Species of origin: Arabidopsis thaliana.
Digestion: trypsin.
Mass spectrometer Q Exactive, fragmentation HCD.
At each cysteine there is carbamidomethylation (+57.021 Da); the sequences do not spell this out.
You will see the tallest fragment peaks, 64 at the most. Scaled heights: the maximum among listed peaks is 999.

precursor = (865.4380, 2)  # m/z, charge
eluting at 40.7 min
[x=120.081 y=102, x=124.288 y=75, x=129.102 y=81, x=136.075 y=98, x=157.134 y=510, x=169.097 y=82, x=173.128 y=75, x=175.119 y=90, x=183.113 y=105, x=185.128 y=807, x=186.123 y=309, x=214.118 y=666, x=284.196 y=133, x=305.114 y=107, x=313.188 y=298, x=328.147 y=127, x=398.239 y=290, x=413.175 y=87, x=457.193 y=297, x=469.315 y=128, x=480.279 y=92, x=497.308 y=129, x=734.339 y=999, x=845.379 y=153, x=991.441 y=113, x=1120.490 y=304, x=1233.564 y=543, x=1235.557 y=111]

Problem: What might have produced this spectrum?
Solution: ALVNVLEEQPTEEMK
Match confidence: 0.99

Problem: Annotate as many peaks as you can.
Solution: y6+ = 734.34; b2+ = 185.13; int(VN) = 214.12; y10+ = 1233.56; a2+ = 157.13; int(VN-CO) = 186.12; y9+ = 1120.49; int(VNV) = 313.19; int(PTEE) = 457.19; b4+ = 398.24; b3+ = 284.20; b5+ = 497.31; a5+ = 469.32; int(PTE) = 328.15; y8+ = 991.44; b5-NH3+ = 480.28; y1-H2O+ = 129.10

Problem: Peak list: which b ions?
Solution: b2, b3, b4 and b5.